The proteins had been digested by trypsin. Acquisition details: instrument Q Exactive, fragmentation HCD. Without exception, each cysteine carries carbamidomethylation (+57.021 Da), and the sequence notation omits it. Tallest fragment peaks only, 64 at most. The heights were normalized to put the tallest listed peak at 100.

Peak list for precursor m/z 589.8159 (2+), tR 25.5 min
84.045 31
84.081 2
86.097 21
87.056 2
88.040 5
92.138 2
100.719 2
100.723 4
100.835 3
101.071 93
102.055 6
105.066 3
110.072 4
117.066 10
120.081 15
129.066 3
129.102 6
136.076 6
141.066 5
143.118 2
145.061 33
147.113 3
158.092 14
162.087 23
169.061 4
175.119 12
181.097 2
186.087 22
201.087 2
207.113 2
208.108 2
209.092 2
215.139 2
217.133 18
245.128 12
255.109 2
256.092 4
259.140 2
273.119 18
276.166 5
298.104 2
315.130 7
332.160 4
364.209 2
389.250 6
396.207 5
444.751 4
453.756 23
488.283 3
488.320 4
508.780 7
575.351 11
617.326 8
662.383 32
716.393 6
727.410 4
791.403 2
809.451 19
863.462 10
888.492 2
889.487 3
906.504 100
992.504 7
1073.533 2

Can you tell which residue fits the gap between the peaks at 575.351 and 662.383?
Here the gap is 87.032, a match for serine (S) with its residue mass of 87.032.

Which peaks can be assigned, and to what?
175.119 y1 +R; 276.166 y2 +T; 389.250 y3 +L; 488.320 y4 +V; 575.351 y5 +S; 662.383 y6 +S; 809.451 y7 +F; 906.504 y8 +P; 453.756 y8++; 145.061 b2 +SG; 273.119 b3 +Q; 158.092 y1-NH3; 259.140 y2-NH3; 888.492 y8-H2O; 444.751 y8-H2O++; 508.780 y9-H2O++; 255.109 b3-H2O; 256.092 b3-NH3; 117.066 a2; 245.128 a3; 186.087 int. GQ; 215.139 int. LT; 332.160 int. PFS; 84.045 Imm-Q-NH3; 86.097 Imm-L/I; 101.071 Imm-Q; 120.081 Imm-F

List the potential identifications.
SGQPFSSVLTR (high)

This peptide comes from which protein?
3-phosphoshikimate 1-carboxyvinyltransferase (aroA, A3DGD9, Acetivibrio thermocellus), residues 102 to 112.

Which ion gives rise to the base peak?
m/z 906.504, ion y8, the last 8 residues (PFSSVLTR), charge 1+.